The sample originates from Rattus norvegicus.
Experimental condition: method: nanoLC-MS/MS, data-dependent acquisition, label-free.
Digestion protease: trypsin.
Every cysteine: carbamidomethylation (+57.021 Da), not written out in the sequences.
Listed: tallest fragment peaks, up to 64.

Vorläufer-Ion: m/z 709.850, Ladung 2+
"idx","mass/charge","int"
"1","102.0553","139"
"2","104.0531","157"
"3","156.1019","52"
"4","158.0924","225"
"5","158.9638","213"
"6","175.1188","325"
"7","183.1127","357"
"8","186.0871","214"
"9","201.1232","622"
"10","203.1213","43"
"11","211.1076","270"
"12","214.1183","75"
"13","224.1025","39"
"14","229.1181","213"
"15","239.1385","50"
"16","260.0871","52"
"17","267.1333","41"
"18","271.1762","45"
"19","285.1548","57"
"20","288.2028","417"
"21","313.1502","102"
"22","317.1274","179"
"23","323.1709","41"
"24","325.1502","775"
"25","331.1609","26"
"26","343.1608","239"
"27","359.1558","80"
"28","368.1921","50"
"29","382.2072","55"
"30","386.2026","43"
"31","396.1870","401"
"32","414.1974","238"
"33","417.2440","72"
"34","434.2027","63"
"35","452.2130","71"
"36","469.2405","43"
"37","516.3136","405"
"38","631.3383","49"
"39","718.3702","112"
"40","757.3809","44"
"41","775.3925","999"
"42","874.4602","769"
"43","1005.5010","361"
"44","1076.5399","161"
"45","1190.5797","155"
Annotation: 175.1188 -> y1, 288.2028 -> y2, 417.2440 -> y3, 516.3136 -> y4, 631.3383 -> y5, 718.3702 -> y6, 775.3925 -> y7, 874.4602 -> y8, 1005.5010 -> y9, 1076.5399 -> y10, 1190.5797 -> y11, 229.1181 -> b2, 343.1608 -> b3, 414.1974 -> b4, 158.0924 -> y1-NH3, 271.1762 -> y2-NH3, 757.3809 -> y7-H2O, 211.1076 -> b2-H2O, 325.1502 -> b3-H2O, 396.1870 -> b4-H2O, 102.0553 -> a1, 201.1232 -> a2, 386.2026 -> a4, 186.0871 -> NA internal, 214.1183 -> VN internal, 260.0871 -> GSD internal, 285.1548 -> VNA internal, 317.1274 -> NAM internal, 359.1558 -> VGSD internal, 104.0531 -> immonium M
Top candidate: EVNAMVGSDVELR
Confidence: confident
Modifications: none; Chemical formula: C58H99N17O22S; Monoisotopic mass: 1417.6871 Da; Order taken from the database: E1-V2